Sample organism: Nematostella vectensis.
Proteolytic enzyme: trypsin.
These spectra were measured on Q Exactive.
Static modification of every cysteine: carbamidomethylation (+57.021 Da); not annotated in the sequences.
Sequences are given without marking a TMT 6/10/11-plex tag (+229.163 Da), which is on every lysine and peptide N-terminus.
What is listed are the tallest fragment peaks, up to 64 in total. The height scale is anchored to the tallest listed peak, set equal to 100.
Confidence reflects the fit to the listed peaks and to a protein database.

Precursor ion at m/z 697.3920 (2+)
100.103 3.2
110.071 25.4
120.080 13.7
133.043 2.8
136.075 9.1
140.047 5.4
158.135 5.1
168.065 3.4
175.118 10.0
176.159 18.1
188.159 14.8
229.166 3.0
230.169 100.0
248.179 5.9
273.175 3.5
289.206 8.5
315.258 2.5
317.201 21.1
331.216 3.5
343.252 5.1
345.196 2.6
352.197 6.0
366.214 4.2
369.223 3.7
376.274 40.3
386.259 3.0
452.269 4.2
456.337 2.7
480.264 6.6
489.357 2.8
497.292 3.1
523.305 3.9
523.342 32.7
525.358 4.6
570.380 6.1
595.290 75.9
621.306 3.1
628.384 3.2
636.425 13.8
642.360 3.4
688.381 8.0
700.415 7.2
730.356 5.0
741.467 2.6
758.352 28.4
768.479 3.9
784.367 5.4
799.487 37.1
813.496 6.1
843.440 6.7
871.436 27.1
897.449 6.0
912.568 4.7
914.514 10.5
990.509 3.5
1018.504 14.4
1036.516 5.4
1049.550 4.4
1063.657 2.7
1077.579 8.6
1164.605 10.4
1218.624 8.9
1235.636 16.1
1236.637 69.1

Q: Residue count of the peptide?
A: It contains 7 residues.

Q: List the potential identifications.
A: SYDYLFK 99%

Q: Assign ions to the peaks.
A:
  120.080 immonium F
  136.075 immonium Y
  230.169 cleaved tag
  289.206 a(1)
  317.201 b(1)
  376.274 y(1)
  452.269 a(2)
  480.264 b(2)
  523.342 y(2)
  595.290 b(3)
  636.425 y(3)
  688.381 prec-H2O 2+
  730.356 a(4)
  758.352 b(4)
  799.487 y(4)
  843.440 a(5)
  871.436 b(5)
  914.514 y(5)
  990.509 a(6)
  1018.504 b(6)
  1077.579 y(6)

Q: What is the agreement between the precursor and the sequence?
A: We calculate m/z 697.3920, so the error is 0.0 ppm.